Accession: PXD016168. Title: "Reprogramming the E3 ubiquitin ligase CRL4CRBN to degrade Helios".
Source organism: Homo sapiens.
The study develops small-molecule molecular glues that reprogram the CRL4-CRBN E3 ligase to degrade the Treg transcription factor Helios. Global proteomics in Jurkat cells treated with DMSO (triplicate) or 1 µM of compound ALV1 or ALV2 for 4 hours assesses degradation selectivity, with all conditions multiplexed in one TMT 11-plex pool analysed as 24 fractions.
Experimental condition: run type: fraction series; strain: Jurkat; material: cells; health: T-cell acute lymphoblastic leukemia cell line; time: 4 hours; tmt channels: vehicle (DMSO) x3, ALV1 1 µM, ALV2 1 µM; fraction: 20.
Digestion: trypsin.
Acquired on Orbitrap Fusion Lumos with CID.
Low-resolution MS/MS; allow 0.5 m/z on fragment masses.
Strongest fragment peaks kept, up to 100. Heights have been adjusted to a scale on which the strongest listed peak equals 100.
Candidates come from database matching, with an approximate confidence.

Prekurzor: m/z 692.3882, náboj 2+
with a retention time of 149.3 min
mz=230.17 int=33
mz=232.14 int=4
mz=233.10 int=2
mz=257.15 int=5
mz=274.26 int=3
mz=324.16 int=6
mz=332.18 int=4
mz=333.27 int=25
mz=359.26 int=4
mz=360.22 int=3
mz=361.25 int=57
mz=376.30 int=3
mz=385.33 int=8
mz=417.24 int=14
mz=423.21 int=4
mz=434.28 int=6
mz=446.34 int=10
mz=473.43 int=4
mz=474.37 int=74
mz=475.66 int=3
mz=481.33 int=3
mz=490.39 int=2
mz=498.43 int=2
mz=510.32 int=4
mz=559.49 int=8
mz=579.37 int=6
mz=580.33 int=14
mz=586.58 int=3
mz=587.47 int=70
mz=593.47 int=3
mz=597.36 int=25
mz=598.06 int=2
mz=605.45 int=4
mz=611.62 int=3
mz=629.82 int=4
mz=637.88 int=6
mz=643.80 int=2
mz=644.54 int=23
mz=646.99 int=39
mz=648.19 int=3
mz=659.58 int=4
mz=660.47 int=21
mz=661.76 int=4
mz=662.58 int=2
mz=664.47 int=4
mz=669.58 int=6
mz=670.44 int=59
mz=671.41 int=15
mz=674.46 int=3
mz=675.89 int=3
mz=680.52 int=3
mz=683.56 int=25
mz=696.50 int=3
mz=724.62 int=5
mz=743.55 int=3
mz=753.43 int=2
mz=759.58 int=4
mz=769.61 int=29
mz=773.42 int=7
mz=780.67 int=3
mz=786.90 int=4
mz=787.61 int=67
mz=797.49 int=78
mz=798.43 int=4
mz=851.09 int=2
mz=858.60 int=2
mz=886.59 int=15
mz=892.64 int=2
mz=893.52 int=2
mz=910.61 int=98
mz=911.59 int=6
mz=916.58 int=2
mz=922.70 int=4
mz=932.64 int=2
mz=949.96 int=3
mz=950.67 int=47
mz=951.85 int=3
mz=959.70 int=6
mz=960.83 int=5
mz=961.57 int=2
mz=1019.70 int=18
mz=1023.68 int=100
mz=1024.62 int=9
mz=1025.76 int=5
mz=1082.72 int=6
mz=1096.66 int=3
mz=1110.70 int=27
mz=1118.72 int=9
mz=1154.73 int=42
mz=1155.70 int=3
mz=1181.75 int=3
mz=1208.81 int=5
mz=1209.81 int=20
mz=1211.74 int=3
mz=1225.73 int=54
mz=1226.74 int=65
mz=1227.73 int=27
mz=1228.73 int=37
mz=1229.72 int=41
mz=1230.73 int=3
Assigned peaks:
* 274.26 = y2
* 333.27 = a1
* 361.25 = b1
* 417.24 = y3-NH3
* 434.28 = y3
* 446.34 = a2
* 474.37 = b2
* 559.49 = a3
* 579.37 = y4-H2O
* 580.33 = y4-NH3
* 587.47 = b3
* 597.36 = y4
* 683.56 = precursor-H2O++
* 696.50 = y5
* 759.58 = a5
* 769.61 = b5-H2O
* 787.61 = b5
* 797.49 = y6
* 798.43 = y6 iso1
* 892.64 = y7-H2O
* 910.61 = y7
* 911.59 = y7 iso1
* 922.70 = a6
* 932.64 = b6-H2O
* 950.67 = b6
* 951.85 = b6 iso1
* 1023.68 = y8
* 1024.62 = y8 iso1
* 1082.72 = a7
* 1110.70 = b7
* 1181.75 = a8
* 1209.81 = b8
Matches:
#1 [TMT6plex]-MLLTVYC[Carbamidomethyl]VR (90%)
#2 [TMT6plex]-MLITVYC[Carbamidomethyl]VR (10%)
Leucine and isoleucine cannot be told apart here.
Modified residues: a TMT 6/10/11-plex tag on the N-terminus and carbamidomethylation on C7
Formula: C59[13C]4H107N14[15N]O15S2
Measured neutral mass: 1382.762 Da